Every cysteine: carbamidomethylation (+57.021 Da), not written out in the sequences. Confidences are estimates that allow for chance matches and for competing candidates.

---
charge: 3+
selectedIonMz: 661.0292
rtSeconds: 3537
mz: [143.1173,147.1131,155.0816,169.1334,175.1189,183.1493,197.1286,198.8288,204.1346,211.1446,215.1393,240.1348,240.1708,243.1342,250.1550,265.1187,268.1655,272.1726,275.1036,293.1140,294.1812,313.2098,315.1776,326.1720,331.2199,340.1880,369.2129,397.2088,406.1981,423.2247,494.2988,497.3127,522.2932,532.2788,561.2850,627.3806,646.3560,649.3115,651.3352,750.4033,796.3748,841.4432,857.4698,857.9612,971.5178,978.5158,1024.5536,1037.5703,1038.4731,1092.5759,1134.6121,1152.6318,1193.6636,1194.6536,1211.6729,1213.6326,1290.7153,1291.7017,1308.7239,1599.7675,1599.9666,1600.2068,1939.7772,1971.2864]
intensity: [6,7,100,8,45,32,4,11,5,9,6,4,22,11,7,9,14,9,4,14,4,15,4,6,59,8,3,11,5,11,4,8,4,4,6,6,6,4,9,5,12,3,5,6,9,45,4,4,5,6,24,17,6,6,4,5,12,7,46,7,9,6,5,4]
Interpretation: GPIEYIPPVEVEVIDRR, 99%
Mods: none
Theoretical neutral mass: 1980.0680 Da
Bond coverage: 7 of 16
Measured neutral mass: 1980.066 Da
Identified fragments:
155.0816,b2
169.1334,internal PV-CO
175.1189,y1
183.1493,internal PI-CO
197.1286,internal PV
211.1446,internal PI
215.1393,internal IE-CO
240.1708,a3
243.1342,internal IE
250.1550,b3-H2O
265.1187,internal EY-CO
268.1655,b3
275.1036,internal EY-H2O
293.1140,internal EY
294.1812,internal PPV
313.2098,y2-H2O
326.1720,internal PVE
331.2199,y2
340.1880,internal PIE
369.2129,a4
397.2088,b4
406.1981,internal IEY
423.2247,internal PPVE
522.2932,internal PPVEV
646.3560,y11-NH3++
651.3352,internal PPVEVE
857.4698,y14++
1193.6636,y10-H2O
1211.6729,y10
1290.7153,y11-H2O
1291.7017,y11-NH3
1308.7239,y11

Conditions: In terms of species, the sample is from Schistosoma mansoni. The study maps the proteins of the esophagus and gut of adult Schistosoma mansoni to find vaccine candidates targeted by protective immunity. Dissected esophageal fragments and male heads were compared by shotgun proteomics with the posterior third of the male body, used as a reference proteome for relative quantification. The sample: material: esophageal fragment; time: adult, 45 days after mouse infection. Enzyme used for proteolysis: trypsin.